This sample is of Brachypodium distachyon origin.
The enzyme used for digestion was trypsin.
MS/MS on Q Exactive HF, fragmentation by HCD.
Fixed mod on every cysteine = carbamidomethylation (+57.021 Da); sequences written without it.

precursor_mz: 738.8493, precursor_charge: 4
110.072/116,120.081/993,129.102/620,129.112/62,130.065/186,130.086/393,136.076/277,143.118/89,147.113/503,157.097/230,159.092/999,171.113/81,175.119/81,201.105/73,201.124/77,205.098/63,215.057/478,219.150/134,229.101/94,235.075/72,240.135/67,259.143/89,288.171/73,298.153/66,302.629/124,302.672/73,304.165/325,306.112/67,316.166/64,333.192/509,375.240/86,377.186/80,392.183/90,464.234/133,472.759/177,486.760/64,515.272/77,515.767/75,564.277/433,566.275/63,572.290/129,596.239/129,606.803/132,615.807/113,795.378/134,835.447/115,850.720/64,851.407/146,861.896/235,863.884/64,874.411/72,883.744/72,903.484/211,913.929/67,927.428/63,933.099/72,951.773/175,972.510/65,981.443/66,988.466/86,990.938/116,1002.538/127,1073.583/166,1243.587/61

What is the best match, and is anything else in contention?
#1 VGFVFREHGNSPGYYDGRYWTMWK [99%]

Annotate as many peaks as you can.
110.072 imm(H), 120.081 imm(F), 129.102 a(2), 129.112 imm(R), 130.086 y(1)-NH3, 136.076 imm(Y), 147.113 y(1), 157.097 b(2), 159.092 imm(W), 205.098 int GF, 304.165 b(3), 316.166 y(2)-NH3, 333.192 y(2), 464.234 y(3), 486.760 b(8)++, 515.272 b(9)++, 564.277 y(8)++, 572.290 b(10)++, 596.239 int PGYYD, 606.803 b(11)-H2O++, 615.807 b(11)++, 835.447 b(7), 850.720 y(20)+++, 861.896 y(13)++, 883.744 y(21)+++, 951.773 y(23)+++, 972.510 b(8), 990.938 y(16)++

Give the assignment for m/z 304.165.
Ion: b(3). m/z: 304.165. Corresponds to the first 3 residues (VGF), charge 1+.

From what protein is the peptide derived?
Ribulose bisphosphate carboxylase small subunit, chloroplastic (LOC100845819, I1I3X4), residues 94 to 117.